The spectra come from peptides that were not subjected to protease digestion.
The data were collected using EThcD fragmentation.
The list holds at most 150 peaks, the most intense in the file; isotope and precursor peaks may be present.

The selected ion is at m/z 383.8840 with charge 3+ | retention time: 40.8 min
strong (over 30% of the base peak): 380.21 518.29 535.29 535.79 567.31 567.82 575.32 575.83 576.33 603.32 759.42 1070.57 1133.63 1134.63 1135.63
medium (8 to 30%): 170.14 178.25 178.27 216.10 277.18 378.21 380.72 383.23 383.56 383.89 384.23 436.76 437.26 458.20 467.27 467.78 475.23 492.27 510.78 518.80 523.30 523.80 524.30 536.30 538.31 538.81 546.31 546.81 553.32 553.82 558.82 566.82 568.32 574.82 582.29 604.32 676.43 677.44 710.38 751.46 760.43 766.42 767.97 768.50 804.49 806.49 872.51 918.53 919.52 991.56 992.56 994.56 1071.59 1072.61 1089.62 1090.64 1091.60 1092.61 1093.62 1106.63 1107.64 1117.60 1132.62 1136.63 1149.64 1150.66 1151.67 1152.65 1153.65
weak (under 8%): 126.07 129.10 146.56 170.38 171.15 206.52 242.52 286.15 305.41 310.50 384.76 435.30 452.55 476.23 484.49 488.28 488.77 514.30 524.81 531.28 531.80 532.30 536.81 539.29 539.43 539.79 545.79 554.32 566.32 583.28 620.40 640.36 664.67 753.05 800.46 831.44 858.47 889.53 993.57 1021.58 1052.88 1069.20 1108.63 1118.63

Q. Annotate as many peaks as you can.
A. 467.78: y7^2, 531.80: y8^2, 676.43: z5, 804.49: z6, 918.53: z7, 216.10: b2, 458.20: b4, 475.23: c4, 603.32: c5, 759.42: c6, 380.21: c6^2, 872.51: c7, 436.76: c7^2, 518.29: c8^2, 523.30: y8-17^2, 677.44: z5+1, 378.21: parent-17^3, 383.89: parent^3, 575.32: parent^2, 1149.64: parent, 380.72: c6^2 M+1, 437.26: c7^2 M+1, 518.80: c8^2 M+1, 532.30: y8^2 M+1, 575.83: parent^2 M+1, 604.32: c5 M+1, 760.43: c6 M+1

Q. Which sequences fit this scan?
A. SQNQKRLYI
ID confidence: 0.99

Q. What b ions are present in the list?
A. b2 and b4.

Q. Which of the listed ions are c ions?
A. c4, c5, c6, c7 and c8.